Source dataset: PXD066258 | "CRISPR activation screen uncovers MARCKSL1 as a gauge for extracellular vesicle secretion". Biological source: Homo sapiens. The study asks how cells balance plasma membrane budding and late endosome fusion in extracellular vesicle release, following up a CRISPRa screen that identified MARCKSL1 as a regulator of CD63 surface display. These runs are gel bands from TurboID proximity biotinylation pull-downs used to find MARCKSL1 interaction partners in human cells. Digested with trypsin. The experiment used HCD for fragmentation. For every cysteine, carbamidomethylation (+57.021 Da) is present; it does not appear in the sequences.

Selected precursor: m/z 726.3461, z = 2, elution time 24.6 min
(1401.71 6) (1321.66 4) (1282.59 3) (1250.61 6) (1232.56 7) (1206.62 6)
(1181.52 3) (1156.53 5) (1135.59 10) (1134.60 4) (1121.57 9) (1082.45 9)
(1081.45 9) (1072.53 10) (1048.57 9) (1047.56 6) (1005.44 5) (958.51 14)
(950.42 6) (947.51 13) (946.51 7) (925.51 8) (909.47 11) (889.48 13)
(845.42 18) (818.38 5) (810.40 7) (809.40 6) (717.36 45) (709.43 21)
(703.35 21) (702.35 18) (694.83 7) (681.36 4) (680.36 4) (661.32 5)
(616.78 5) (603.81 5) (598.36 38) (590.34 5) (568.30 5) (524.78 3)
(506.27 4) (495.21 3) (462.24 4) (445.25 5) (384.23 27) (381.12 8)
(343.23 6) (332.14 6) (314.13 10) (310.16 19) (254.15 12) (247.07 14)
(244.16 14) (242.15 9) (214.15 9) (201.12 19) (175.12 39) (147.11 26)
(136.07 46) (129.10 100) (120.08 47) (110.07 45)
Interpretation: MDASTGDAIKTWR
Confidence in the match: 0.90
Close rivals: none
Explained intensity: 11%
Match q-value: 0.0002
Taxon: Homo sapiens
Precursor neutral mass: 1450.678 Da
Residues the ladder does not order: M1-D2, A3-S4, D7-I9, T11-W12
Fragment assignments: y1 (175.12), b2 (247.07), y7++ (445.25), y3 (462.24), y4 (590.34), y7 (889.48), y8 (946.51), y9 (1047.56)